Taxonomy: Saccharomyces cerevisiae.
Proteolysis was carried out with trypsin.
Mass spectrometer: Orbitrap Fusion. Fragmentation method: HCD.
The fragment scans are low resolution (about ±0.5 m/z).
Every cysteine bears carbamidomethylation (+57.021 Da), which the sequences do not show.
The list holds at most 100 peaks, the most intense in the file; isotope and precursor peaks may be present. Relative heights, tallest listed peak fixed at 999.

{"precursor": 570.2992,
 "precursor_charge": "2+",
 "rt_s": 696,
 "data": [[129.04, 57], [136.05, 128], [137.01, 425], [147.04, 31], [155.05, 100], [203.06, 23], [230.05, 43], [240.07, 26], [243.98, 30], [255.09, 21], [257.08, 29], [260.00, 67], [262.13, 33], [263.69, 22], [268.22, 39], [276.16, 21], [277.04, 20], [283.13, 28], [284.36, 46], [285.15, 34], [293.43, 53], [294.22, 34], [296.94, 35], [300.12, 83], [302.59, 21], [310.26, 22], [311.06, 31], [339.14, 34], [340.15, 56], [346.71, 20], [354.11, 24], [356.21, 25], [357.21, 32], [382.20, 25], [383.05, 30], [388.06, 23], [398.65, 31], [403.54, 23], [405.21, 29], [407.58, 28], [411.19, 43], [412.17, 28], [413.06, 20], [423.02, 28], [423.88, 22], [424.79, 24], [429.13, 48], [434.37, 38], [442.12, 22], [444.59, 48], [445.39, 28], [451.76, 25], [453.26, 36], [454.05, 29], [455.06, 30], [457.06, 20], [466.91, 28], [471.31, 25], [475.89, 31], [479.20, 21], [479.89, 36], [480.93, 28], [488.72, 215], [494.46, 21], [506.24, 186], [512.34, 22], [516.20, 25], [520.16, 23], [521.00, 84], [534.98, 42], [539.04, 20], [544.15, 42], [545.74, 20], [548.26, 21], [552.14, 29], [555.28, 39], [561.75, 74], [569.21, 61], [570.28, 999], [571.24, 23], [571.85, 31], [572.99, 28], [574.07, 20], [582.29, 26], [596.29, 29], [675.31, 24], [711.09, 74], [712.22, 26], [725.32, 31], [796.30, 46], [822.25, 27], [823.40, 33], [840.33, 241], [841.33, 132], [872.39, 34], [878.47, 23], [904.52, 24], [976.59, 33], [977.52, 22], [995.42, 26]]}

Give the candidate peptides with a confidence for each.
YK(+8)EEENALK(+8) [0.99]

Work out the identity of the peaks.
m/z 137.01: y1-18
m/z 840.33: y7
m/z 488.72: y8^2
m/z 841.33: y7 isotope
m/z 155.05: y1
m/z 300.12: b2
m/z 429.13: b3
m/z 411.19: b3-18
m/z 268.22: y2
m/z 479.89: y8-18^2
m/z 453.26: y4
m/z 339.14: y3
m/z 872.39: b7
m/z 283.13: b2-17
m/z 582.29: y5

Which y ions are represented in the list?
y1, y2, y3, y4, y5, y7 and y8.

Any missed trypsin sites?
Count: 0.

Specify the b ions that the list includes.
b2, b3 and b7.

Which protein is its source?
Cell division control protein 12 (CDC12, P32468), residues 342 to 350.